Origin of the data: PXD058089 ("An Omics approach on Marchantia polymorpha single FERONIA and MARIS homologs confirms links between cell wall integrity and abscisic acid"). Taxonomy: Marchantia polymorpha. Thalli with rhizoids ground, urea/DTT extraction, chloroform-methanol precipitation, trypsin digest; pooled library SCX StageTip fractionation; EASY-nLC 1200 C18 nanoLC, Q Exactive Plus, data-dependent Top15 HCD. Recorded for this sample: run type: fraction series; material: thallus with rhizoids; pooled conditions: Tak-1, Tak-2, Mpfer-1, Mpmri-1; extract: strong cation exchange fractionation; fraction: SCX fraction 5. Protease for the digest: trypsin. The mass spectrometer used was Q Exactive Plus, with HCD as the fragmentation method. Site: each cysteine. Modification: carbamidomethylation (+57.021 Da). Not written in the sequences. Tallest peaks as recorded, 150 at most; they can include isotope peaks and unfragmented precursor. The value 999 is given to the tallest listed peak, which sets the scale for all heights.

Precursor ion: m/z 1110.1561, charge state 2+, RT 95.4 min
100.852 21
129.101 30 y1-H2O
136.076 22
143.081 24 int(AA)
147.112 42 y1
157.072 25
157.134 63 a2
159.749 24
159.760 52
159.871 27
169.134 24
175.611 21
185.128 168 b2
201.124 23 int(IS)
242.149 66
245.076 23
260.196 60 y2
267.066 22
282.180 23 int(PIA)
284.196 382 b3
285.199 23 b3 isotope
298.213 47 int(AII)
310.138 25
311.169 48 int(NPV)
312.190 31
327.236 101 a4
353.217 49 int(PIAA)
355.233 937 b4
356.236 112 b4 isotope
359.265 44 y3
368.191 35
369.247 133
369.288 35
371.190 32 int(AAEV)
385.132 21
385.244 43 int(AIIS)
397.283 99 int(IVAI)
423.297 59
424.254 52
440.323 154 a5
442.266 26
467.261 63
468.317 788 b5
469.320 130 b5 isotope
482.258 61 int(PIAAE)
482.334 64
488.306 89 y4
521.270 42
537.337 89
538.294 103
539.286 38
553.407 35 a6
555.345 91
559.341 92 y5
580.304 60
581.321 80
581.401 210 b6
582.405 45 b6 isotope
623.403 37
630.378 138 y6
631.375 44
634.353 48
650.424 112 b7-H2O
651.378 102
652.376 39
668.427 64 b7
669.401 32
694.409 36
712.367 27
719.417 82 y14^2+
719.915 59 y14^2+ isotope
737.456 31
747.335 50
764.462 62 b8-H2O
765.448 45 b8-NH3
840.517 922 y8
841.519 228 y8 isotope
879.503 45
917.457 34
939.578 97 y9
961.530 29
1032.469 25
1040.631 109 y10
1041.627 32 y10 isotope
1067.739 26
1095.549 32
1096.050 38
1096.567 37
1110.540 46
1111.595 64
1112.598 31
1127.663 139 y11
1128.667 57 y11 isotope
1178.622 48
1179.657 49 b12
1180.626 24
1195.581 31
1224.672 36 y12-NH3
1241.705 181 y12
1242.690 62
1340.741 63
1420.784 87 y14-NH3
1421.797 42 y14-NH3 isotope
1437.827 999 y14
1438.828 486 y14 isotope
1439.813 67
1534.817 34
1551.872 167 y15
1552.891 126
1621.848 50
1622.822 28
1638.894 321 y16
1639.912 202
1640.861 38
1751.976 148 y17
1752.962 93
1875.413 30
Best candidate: AIVAIISNPVNSTVPIAAEVLK 99%
Modifications: none; Calculated mass: 2218.2937 Da; Matched intensity: 73%; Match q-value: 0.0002; From protein: Malate dehydrogenase (AXG93_3384s1160, A0A176WH29); Protein positions: 149-170; Species: Marchantia polymorpha